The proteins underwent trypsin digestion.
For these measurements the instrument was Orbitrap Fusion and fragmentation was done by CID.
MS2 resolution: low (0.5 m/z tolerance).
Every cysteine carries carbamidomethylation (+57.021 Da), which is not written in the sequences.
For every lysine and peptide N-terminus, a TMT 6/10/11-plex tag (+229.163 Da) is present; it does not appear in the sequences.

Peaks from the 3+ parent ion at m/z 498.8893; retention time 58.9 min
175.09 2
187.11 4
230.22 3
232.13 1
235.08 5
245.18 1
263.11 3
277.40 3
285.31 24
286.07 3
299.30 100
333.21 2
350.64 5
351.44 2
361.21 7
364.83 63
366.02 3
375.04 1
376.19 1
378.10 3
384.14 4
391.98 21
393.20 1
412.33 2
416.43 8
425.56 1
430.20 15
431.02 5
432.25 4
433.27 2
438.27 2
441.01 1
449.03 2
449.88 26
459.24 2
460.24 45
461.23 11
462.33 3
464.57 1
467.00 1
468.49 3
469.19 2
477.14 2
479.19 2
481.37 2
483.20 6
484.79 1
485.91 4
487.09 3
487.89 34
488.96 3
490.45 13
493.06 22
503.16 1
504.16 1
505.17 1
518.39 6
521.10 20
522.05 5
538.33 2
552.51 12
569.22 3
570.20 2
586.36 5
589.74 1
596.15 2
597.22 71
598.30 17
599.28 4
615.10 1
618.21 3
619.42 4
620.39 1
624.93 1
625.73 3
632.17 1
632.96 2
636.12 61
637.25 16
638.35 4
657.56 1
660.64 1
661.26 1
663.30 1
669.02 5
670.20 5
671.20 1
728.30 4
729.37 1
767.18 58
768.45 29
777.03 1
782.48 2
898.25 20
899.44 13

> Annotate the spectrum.
y3 at 391.98, y4 at 521.10, y5 at 636.12, y6 at 767.18, y6^2 at 384.14, y7 at 898.25, y7^2 at 449.88, b1 at 361.21, b2 at 460.24, b3 at 597.22, b3^2 at 299.30, b4 at 728.30, b4^2 at 364.83, b5^2 at 430.20, b6^2 at 487.89, b7^2 at 552.51, a3 at 569.22, parent-18^3 at 493.06, b2 13C at 461.23, y4 13C at 522.05, b3 13C at 598.30, y5 13C at 637.25, b4 13C at 729.37, y7 13C at 899.44

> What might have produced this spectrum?
MVHMMDECGR
Confidence in the match: 99%

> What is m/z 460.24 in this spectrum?
The peak at m/z 460.24 is the ion b2, which here means the first 2 residues (MV), charge 1+.

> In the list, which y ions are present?
y3, y4, y5, y6 and y7.

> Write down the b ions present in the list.
b1, b2, b3, b4, b5, b6 and b7.

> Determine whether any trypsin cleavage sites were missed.
None present.